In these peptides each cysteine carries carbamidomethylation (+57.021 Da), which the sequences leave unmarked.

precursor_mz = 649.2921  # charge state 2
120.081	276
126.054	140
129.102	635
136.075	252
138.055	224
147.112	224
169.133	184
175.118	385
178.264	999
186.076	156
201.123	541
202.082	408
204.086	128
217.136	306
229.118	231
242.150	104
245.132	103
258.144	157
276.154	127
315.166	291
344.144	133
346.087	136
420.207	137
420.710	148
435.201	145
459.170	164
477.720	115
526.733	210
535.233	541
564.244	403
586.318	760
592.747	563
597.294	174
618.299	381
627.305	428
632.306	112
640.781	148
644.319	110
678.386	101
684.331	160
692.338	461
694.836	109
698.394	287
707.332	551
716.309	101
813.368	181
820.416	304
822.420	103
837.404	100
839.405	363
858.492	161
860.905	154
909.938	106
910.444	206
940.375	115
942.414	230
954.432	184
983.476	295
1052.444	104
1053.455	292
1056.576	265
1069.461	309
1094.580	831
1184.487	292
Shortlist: {"LDDDFKEMER": "very strong"}
Formula: C54H84N14O21S; Calculated mass: 1296.5656 Da; Precursor mass error: +3.1 ppm; Matched intensity: 33%; Bond coverage: 8 of 9; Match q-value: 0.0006; Precursor neutral mass: 1296.570 Da; Order not fixed by the main ion series: M8-E9
Identified fragments: y1 +R at 175.118; y3 +ME at 435.201; y4 +E at 564.244; y5 +K at 692.338; y6 +F at 839.405; y6²⁺ at 420.207; y7 +D at 954.432; y7²⁺ at 477.720; y8 +D at 1069.461; y8²⁺ at 535.233; y9 +D at 1184.487; y9²⁺ at 592.747; b2 +LD at 229.118; b3 +D at 344.144; b4 +D at 459.170; a2 at 201.123; prec-NH3²⁺ at 640.781; int. DDD at 346.087; immonium F at 120.081; y6²⁺ M+1 at 420.710
Another precursor seems to contribute: DIQEESTFSSR (2+, m/z 649.80): y5 at 597.294; y6 at 684.331; y7 at 813.368; y8 at 942.414

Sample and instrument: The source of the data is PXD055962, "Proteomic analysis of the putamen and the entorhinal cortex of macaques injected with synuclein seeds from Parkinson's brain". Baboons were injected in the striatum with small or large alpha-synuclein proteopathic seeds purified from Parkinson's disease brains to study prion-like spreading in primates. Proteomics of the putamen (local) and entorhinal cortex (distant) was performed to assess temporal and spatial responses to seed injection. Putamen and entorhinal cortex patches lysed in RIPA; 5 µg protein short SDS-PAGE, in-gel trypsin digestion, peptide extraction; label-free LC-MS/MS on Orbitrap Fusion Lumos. Experimental condition: organism: Papio (baboon). The peptides come from proteins digested with trypsin. Acquired on Orbitrap Fusion Lumos with HCD.